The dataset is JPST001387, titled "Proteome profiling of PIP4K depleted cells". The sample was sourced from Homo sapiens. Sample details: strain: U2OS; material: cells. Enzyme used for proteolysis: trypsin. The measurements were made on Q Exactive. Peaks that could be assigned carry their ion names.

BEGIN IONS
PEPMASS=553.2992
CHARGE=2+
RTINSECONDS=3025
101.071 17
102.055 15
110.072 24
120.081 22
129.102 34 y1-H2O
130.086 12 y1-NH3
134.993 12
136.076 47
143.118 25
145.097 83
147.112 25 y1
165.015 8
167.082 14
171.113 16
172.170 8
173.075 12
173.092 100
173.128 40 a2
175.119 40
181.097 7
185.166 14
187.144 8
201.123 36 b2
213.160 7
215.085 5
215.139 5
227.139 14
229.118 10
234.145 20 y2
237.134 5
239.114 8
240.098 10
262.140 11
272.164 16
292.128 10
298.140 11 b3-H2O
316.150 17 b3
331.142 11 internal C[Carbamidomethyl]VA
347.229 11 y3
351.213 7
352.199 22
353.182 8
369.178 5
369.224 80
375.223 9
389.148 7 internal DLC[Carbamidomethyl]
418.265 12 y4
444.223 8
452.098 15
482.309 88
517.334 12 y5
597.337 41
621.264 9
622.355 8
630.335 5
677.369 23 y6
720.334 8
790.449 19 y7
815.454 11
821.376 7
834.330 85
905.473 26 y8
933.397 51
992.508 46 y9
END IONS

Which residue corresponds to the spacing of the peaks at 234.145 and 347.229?
The spacing comes out at 113.084. That corresponds to leucine or isoleucine (L/I), residue mass 113.084.

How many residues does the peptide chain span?
The peptide has 10 residues.

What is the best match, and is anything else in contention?
ISDLC[Carbamidomethyl]VALSK - confident, 99%

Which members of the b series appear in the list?
b2 and b3.

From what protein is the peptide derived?
Ubiquitin carboxyl-terminal hydrolase 11 (USP11, P51784), residues 522 to 531.